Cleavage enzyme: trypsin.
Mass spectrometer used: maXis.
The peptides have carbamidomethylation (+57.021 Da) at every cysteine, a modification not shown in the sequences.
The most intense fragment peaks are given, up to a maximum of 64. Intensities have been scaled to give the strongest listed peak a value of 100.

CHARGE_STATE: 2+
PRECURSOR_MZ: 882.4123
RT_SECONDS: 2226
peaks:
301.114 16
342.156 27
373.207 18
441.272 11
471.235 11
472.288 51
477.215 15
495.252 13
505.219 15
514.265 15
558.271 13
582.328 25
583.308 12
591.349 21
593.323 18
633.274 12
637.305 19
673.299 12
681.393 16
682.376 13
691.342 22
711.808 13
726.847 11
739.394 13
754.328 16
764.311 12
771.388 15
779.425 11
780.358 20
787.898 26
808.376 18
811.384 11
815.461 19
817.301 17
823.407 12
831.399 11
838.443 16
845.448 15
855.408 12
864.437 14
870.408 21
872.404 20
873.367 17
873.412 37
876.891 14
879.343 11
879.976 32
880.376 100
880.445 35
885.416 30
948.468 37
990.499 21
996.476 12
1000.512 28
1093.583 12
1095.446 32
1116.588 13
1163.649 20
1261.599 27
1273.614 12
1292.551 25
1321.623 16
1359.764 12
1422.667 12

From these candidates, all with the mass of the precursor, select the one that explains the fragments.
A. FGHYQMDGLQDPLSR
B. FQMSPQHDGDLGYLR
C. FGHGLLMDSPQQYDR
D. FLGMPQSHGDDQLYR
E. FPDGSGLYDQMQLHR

Answer: A
b and y ions with a match: 10 for A, 0 for B, 3 for C, 0 for D and 0 for E.

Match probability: 99%
Assignments: 342.156: b3+, 472.288: y4+, 505.219: b4+, 633.274: b5+, 764.311: b6+, 780.358: y13++, 873.412: prec-H2O++, 879.343: b7+, 1000.512: y9+, 1292.551: b11+, 1422.667: y12+